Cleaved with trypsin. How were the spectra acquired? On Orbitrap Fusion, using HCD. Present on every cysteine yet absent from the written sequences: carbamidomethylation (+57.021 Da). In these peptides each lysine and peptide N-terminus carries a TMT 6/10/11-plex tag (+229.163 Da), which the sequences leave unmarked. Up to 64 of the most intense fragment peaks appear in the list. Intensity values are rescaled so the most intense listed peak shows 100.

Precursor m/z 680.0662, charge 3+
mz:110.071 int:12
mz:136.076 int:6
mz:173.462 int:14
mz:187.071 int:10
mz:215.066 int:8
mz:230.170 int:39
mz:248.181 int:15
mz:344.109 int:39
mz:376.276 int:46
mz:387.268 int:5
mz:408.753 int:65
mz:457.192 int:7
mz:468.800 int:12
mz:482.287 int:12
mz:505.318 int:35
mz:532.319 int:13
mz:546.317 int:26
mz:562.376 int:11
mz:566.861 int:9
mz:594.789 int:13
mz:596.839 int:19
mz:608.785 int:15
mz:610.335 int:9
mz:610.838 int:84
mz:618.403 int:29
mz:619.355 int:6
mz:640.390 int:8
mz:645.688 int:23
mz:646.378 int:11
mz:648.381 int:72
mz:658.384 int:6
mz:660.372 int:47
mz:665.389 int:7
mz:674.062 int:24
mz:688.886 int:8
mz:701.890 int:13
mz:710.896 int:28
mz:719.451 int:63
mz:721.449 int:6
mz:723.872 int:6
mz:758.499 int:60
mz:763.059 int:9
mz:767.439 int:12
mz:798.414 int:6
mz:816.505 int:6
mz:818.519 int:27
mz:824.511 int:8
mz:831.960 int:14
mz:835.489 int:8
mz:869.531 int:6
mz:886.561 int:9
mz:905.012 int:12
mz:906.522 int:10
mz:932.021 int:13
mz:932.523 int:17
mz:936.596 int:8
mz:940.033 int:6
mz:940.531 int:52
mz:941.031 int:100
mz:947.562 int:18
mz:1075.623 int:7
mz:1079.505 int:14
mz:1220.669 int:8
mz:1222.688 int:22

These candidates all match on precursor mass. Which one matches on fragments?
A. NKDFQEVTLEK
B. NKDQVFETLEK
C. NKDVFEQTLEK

Chosen: A (NKDFQEVTLEK).

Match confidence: confident
Ion assignments:
230.170 → tag ion
376.276 → y1+
408.753 → b3++
482.287 → b4++
505.318 → y2+
546.317 → b5++
610.838 → b6++
618.403 → y3+
660.372 → b7++
674.062 → prec-H2O+++
701.890 → b8-H2O++
710.896 → b8++
719.451 → y4+
767.439 → b9++
816.505 → b3+
818.519 → y5+
831.960 → b10++
947.562 → y6+
1075.623 → y7+
1220.669 → b6+
1222.688 → y8+